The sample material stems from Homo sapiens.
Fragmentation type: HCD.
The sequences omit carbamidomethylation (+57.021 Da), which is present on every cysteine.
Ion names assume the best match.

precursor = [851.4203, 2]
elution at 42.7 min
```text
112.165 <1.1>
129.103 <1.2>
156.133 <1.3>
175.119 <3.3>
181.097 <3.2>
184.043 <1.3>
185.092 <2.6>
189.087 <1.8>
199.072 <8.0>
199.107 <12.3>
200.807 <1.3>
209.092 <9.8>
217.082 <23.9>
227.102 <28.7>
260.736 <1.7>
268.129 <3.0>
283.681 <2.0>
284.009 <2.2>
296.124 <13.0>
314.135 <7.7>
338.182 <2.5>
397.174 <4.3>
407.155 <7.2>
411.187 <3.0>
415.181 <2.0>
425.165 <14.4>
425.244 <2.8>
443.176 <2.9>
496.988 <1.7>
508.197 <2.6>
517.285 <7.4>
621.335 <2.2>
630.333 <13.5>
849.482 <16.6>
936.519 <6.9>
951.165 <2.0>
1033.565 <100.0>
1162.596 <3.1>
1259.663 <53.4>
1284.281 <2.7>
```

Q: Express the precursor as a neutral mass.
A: It is 1700.826 Da, since (m/z − 1.00728) × 2 gives that value.

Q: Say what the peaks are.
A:
| m/z | ion |
|---|---|
| 175.119 | y1 +R |
| 338.182 | y2 +Y |
| 849.482 | y7 |
| 425.244 | y7++ |
| 936.519 | y8 +S |
| 1033.565 | y9 +P |
| 517.285 | y9++ |
| 1162.596 | y10 +E |
| 1259.663 | y11 +P |
| 630.333 | y11++ |
| 227.102 | b2 +EP |
| 314.135 | b3 +S |
| 443.176 | b4 +E |
| 621.335 | y11-H2O++ |
| 209.092 | b2-H2O |
| 296.124 | b3-H2O |
| 425.165 | b4-H2O |
| 199.107 | a2 |
| 415.181 | a4 |
| 185.092 | internal-PS |
| 189.087 | internal-ST |
| 199.072 | internal-SE-H2O |
| 217.082 | internal-SE |
| 411.187 | internal-PSEP |

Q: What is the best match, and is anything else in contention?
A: EPSEPEPSPSTLIYR (firm)

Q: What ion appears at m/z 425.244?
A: m/z 425.244 is due to y7++, that is, the last 7 residues (PSTLIYR), charge 2+.

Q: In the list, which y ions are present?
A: y1, y2, y7, y8, y9, y10 and y11.